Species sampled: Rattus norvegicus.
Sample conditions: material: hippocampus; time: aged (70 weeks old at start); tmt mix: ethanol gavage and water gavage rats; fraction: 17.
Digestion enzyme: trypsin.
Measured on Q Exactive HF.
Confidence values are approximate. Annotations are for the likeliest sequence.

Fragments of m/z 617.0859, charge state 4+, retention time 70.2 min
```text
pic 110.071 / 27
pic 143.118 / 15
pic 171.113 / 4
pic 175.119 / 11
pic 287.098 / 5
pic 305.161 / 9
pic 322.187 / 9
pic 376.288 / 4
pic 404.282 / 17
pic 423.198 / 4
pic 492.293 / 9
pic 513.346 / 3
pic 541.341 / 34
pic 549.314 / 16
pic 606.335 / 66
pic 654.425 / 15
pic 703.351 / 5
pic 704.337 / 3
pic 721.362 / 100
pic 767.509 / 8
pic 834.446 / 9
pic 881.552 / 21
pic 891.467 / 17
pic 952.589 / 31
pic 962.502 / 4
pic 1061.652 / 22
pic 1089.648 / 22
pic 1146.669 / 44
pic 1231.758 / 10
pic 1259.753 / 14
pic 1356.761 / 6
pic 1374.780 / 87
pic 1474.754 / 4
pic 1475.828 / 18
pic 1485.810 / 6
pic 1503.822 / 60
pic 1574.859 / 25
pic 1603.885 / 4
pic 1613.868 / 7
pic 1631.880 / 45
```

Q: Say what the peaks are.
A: 110.07 imm. H; 143.12 int(GL-CO); 171.11 int(GL); 175.12 y_1+; 287.10 int(DGGG); 305.16 y_2-NH3+; 322.19 y_2+; 376.29 a_1+; 404.28 b_1+; 423.20 int(HGLD); 492.29 y_4+; 513.35 a_2+; 541.34 b_2+; 549.31 y_5+; 606.34 y_6+; 654.43 b_3+; 703.35 y_7-H2O+; 704.34 y_7-NH3+; 721.36 y_7+; 767.51 b_4+; 834.45 y_8+; 881.55 b_5+; 891.47 y_9+; 952.59 b_6+; 962.50 y_10+; 1061.65 a_7+; 1089.65 b_7+; 1146.67 b_8+; 1231.76 a_9+; 1259.75 b_9+; 1356.76 b_10-H2O+; 1374.78 b_10+; 1475.83 a_11+; 1485.81 b_11-H2O+; 1503.82 b_11+; 1574.86 b_12+; 1603.89 a_13+; 1613.87 b_13-H2O+; 1631.88 b_13+

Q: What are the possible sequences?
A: (tmtpro)-VHLLNAHGLDEAGIDGGGIFR
Probability correct: 0.99

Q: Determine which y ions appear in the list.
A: y1, y2, y4, y5, y6, y7, y8, y9 and y10.

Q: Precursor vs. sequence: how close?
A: We calculate m/z 617.0860, so the error is -0.1 ppm.

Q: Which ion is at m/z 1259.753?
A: The ion at m/z 1259.753 is b_9+, corresponding to the first 9 residues (VHLLNAHGL), charge 1+.

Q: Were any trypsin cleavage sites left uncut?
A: Zero missed sites.